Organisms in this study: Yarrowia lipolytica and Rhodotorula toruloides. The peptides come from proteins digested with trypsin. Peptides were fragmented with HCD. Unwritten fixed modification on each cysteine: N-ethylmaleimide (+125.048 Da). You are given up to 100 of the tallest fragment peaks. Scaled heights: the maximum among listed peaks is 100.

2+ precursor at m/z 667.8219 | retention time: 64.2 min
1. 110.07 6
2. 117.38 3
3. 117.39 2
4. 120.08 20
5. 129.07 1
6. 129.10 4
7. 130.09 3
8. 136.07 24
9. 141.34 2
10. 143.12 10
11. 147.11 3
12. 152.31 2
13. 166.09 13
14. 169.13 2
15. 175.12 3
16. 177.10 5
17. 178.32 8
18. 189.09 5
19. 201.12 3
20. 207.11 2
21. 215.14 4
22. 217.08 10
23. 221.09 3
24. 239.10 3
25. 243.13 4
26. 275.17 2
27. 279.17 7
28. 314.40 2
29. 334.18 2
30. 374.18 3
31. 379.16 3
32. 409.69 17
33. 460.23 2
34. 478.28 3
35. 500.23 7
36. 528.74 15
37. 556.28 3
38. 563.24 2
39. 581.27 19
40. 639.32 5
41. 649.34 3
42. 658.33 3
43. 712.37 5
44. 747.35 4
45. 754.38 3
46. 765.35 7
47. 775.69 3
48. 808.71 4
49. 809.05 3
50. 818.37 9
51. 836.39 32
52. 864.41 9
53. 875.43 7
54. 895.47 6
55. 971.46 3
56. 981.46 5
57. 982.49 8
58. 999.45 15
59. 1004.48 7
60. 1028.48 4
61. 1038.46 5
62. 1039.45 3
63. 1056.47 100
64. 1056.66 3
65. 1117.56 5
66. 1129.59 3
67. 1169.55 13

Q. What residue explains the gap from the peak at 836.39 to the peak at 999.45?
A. Gap 163.06: tyrosine (Y), residue mass 163.06.

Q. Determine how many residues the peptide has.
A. The peptide is 12 residues long.

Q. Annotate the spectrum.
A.
166.09: y1
279.17: y2
754.38: y7
581.27: b5
765.35: b7
836.39: b8
999.45: b9
500.23: b9++
1056.47: b10
528.74: b10++
1169.55: b11
747.35: b7-H2O
374.18: b7-H2O++
818.37: b8-H2O
409.69: b8-H2O++
1038.46: b10-H2O
1039.45: b10-NH3
971.46: a9
1028.48: a10
201.12: internal SI
221.09: internal YG
334.18: internal YGI
379.16: internal SAYG
110.07: immonium H
120.08: immonium F
136.07: immonium Y

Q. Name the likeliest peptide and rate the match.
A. HSINEPSAYGIF - 99%

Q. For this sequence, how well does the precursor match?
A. Calc. m/z 667.8224, error -0.8 ppm.

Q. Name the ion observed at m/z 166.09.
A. m/z: 166.09 | Ion: y1 | Description: the last residue (F), charge 1+

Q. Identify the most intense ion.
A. The ion at m/z 1056.47 is b10, corresponding to the first 10 residues (HSINEPSAYG), charge 1+.